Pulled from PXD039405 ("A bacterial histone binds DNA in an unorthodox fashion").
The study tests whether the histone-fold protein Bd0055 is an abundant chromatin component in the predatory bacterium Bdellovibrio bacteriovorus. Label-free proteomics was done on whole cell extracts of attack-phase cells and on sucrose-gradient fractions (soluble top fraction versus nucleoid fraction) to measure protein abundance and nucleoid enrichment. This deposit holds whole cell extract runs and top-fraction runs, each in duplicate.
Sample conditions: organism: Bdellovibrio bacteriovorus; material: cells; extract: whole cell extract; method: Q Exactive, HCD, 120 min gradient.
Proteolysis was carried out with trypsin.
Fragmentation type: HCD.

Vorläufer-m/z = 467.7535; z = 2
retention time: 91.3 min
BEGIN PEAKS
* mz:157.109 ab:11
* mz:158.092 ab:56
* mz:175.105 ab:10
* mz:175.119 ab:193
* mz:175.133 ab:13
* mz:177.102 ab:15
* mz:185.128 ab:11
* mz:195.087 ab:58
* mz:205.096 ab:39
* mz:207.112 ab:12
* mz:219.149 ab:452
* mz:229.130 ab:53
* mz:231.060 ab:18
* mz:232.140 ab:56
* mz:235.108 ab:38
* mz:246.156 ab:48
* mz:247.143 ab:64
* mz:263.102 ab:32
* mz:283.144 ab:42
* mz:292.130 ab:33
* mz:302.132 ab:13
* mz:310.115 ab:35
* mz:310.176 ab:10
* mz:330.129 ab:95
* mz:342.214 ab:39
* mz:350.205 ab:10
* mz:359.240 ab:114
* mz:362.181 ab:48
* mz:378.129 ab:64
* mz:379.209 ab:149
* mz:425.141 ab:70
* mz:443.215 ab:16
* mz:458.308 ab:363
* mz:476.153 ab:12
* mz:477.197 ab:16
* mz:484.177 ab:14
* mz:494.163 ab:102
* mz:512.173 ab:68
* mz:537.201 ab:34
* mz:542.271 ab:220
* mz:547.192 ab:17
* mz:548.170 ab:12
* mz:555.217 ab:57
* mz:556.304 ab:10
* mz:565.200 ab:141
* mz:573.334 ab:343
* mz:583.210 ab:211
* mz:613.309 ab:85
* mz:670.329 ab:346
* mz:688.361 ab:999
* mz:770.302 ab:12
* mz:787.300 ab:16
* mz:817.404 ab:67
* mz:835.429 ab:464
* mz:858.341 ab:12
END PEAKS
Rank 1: VFDDVLAR, medium, 70%; or VFDDVIAR, very low, 25%
Mass alone cannot separate the I and L versions.
What each peak is, assuming the first: 175.119 is y(1); 246.156 is y(2); 359.240 is y(3); 458.308 is y(4); 573.334 is y(5); 688.361 is y(6); 835.429 is y(7); 247.143 is b(2); 477.197 is b(4); 157.109 is y(1)-H2O; 158.092 is y(1)-NH3; 342.214 is y(3)-NH3; 556.304 is y(5)-NH3; 219.149 is a(2); 185.128 is internal LA; 231.060 is internal DD; 235.108 is internal FD-CO; 263.102 is internal FD; 330.129 is internal DDV; 378.129 is internal FDD; 443.215 is internal DDVL
Probably mixed in: HGDDSAFGAYFGR [z=3] - 195.087 is b(2); 232.140 is y(2); 310.115 is b(3); 379.209 is y(3); 425.141 is b(4); 512.173 is b(5); 542.271 is y(4); 583.210 is b(6); 613.309 is y(5); 670.329 is y(6); 787.300 is b(8); 858.341 is b(9)